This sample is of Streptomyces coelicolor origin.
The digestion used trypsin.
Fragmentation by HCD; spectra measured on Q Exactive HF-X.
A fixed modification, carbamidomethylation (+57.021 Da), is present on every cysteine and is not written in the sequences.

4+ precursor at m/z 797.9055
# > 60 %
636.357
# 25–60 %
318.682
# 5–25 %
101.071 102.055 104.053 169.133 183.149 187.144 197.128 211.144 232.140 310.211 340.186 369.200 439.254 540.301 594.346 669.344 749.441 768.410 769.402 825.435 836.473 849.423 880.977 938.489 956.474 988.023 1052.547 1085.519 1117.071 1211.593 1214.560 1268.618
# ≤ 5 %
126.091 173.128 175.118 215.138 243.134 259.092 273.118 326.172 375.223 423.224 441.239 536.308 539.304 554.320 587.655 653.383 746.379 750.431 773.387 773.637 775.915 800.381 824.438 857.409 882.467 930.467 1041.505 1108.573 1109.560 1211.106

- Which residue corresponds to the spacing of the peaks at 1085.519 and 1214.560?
  Measured gap 129.041 versus residue mass 129.043: a match to glutamate (E).

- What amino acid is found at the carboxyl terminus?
  That is arginine (R).

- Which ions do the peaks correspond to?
  175.118 (y1 +R) | 232.140 (y2 +G) | 369.200 (y3 +H) | 539.304 (y4 +K[Acetyl]) | 636.357 (y5 +P) | 318.682 (y5^2) | 749.441 (y6 +I) | 375.223 (y6^2) | 836.473 (y7 +S) | 1108.573 (y10 +SGQ) | 669.344 (y12^2 +TQ) | 746.379 (y14^2 +PG) | 824.438 (y15^2 +R) | 880.977 (y16^2 +I) | 587.655 (y16^3) | 938.489 (y17^2 +D) | 988.023 (y18^2 +V) | 1052.547 (y19^2 +E) | 1117.071 (y20^2 +E) | 1211.106 (y22^2 +GM) | 1268.618 (y23^2 +D) | 197.128 (b2 +VP) | 310.211 (b3 +L) | 439.254 (b4 +E) | 540.301 (b5 +T) | 653.383 (b6 +L) | 768.410 (b7 +D) | 825.435 (b8 +G) | 956.474 (b9 +M) | 1085.519 (b10 +E) | 1214.560 (b11 +E) | 849.423 (b15^2) | 169.133 (a2) | 183.149 (int. PL-28) | 187.144 (int. TL-28) | 211.144 (int. PL) | 215.138 (int. TL) | 243.134 (int. LE) | 259.092 (int. EE) | 273.118 (int. QSG) | 340.186 (int. PLE) | 554.320 (int. PLETL) | 101.071 (imm Q) | 102.055 (imm E) | 104.053 (imm M) | 126.091 (imm K(ac)-17)

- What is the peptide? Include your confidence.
  VPLETLDGMEEVDIRPGTQSGQSIPK[Acetyl]HGR
Confidence: high

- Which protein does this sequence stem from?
  Chaperone protein DnaJ 2 (dnaJ2, Q9RDD7), residues 283 to 311.

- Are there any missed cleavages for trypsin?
  No missed cleavages.

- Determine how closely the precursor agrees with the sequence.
  Compared with the calculated m/z (797.9056), the error amounts to -0.1 ppm.

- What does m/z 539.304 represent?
  m/z 539.304 is assigned as y4, that is, the last 4 residues (KHGR), charge 1+.